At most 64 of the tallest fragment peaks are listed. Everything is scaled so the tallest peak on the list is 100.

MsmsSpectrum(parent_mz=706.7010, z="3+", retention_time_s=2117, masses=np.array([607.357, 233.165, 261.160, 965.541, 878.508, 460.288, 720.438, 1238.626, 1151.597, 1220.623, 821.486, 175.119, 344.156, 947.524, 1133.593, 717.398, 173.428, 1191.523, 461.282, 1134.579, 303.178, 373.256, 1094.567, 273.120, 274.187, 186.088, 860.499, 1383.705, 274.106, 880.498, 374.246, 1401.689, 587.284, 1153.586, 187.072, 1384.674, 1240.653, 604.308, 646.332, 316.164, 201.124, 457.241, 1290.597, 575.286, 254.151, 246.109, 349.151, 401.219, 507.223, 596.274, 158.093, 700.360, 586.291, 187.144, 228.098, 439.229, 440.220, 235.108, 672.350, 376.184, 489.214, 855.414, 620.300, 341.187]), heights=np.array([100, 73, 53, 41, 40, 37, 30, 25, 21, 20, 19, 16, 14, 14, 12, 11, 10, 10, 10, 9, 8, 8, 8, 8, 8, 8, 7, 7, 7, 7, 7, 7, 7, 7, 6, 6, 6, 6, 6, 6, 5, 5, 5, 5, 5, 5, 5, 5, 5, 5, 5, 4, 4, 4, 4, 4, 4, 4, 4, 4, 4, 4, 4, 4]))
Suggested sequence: LFISANAYSGESGTIFSVVR
P(correct): 0.99
Modifications: none
Calculated mass: 2117.0793 Da
Mass error: +0.9 ppm
Share of listed intensity explained: 78%
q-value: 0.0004
Residues the ladder does not order: L1-F2, S4-A7, G10-E11
Interpreted peaks: {"y1-NH3+": 158.093, "y1+": 175.119, "int(AN)": 186.088, "int(GE)": 187.072, "int(IS)": 201.124, "int(SGT-H2O)": 228.098, "a2+": 233.165, "int(AY)": 235.108, "int(SGT)": 246.109, "b2+": 261.160, "int(SAN)": 273.120, "y2+": 274.187, "int(SANA)": 344.156, "int(NAY)": 349.151, "y3+": 373.256, "b3+": 374.246, "y4+": 460.288, "y5+": 607.357, "b7-NH3+": 700.360, "b7+": 717.398, "y6+": 720.438, "y7+": 821.486, "y8-H2O+": 860.499, "y8+": 878.508, "y9-H2O+": 947.524, "y9+": 965.541, "y11-H2O+": 1133.593, "y11-NH3+": 1134.579, "y11+": 1151.597, "y12-H2O+": 1220.623, "y12+": 1238.626, "y13-NH3+": 1384.674, "y13+": 1401.689}

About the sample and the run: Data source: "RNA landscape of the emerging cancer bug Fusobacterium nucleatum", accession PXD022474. Sample species: Fusobacterium nucleatum subsp. nucleatum ATCC 23726. Recorded for this sample: strain: ATCC 23726. The proteins were cleaved with trypsin. Mass spectrometer Orbitrap Fusion, fragmentation HCD.